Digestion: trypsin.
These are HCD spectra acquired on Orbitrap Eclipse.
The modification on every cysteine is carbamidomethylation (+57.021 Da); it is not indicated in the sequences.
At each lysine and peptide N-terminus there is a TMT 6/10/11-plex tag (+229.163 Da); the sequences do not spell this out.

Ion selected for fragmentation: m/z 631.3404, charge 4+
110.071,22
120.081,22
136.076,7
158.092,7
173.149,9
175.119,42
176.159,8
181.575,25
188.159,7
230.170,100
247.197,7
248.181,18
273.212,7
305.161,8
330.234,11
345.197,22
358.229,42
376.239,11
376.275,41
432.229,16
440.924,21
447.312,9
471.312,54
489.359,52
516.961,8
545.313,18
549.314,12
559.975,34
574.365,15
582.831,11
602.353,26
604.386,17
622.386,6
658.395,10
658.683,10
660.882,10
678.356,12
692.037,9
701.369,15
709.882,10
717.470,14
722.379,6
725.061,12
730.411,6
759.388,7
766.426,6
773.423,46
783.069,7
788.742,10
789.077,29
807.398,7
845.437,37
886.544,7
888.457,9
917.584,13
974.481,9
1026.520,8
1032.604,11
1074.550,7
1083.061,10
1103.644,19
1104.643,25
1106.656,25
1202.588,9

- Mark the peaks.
  y1 +R at 175.119; y4 +QVF at 549.314; y5 +E at 678.356; y6 +E at 807.398; y7++ +K at 582.831; y8++ +R at 660.882; y8+++ at 440.924; y10+++ +LD at 516.961; y11+++ +E at 559.975; y14++ +MQD at 1026.520; y15++ +L at 1083.061; y15+++ at 722.379; b1 +Q at 358.229; b2 +L at 471.312; b3 +M at 602.353; b4 +Q at 730.411; b5 +D at 845.437; b6 +E at 974.481; b8 +LD at 1202.588; b12+++ at 658.683; b13+++ +Q at 701.369; y1-NH3 at 158.092; y2-NH3 at 305.161; y9-NH3++ at 709.882; y10-NH3++ at 766.426; y12-NH3++ at 888.457; y15-NH3++ at 1074.550; a1 at 330.234; imm(F) at 120.081; cleaved tag at 230.170

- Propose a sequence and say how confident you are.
  QLMQDELDRKEEQVFR - confident, 99%

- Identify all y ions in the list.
  y1, y4, y5, y6, y7, y8, y10, y11, y14 and y15.

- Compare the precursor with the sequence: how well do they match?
  Calculation gives m/z 631.3414, hence an error of -1.6 ppm.

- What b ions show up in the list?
  b1, b2, b3, b4, b5, b6, b8, b12 and b13.